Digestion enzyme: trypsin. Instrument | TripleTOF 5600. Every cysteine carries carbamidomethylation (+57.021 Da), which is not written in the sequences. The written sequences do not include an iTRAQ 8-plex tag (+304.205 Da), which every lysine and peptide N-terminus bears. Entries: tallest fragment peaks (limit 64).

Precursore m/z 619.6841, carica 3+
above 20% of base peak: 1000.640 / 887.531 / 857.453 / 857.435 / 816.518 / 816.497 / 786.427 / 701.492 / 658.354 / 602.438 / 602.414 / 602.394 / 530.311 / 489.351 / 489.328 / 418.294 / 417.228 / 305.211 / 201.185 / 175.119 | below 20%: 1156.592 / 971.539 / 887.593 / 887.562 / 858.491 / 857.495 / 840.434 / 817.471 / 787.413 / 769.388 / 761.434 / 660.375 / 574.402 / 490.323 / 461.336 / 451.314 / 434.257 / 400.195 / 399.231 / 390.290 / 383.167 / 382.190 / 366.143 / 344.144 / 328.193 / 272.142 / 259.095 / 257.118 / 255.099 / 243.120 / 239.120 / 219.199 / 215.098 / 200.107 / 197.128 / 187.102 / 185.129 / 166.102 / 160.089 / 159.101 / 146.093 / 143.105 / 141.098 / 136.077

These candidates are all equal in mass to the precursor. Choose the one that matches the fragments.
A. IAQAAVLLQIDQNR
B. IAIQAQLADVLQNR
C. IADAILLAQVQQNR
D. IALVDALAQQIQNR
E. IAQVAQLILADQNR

D (IALVDALAQQIQNR).

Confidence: confident, 99%
Peak assignments: [(175.119, "y1"), (185.129, "internal AL"), (305.211, "whole tag"), (400.195, "y3-NH3"), (417.228, "y3"), (418.294, "b1"), (461.336, "a2"), (489.328, "b2"), (530.311, "y4"), (602.414, "b3"), (658.354, "y5"), (701.492, "b4"), (769.388, "y6-NH3"), (786.427, "y6"), (816.518, "b5"), (840.434, "y7-NH3"), (857.453, "y7"), (887.562, "b6"), (1000.640, "b7"), (1156.592, "y10")]